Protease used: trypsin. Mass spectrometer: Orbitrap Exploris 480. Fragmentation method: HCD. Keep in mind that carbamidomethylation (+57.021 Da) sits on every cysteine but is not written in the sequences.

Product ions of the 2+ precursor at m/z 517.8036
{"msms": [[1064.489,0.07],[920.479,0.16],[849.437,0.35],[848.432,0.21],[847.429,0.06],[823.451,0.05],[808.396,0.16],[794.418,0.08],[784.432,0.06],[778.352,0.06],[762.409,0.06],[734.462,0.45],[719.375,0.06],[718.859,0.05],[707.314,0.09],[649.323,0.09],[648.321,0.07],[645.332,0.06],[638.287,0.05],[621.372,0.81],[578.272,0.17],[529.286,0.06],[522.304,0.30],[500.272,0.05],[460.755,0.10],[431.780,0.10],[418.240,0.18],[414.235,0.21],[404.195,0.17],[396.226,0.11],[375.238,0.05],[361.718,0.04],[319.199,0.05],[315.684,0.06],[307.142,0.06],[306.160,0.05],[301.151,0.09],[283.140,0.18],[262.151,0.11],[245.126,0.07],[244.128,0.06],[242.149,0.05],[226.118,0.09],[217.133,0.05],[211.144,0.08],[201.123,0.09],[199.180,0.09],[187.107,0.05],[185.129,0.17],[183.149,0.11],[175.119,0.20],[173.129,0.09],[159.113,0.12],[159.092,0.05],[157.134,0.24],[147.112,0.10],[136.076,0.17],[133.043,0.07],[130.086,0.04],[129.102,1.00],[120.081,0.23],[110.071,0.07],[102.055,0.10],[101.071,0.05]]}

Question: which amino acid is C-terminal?
Arginine, i.e. R.

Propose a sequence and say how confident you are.
* GDKIVFLSR 0.99

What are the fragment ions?
mz,ion
120.08,F immonium
175.12,y1
245.13,y2-NH3
262.15,y2
283.14,b3-H2O
301.15,b3
375.24,y3
396.23,b4-H2O
414.24,b4
431.78,y7²⁺
522.30,y4
621.37,y5
734.46,y6
Probably co-isolated: LASLDDVTAK, charge 2, m/z 516.78; its peaks: y1 147.11, b2 185.13, y3 319.20, b5 500.27, y6 648.32, y8 848.43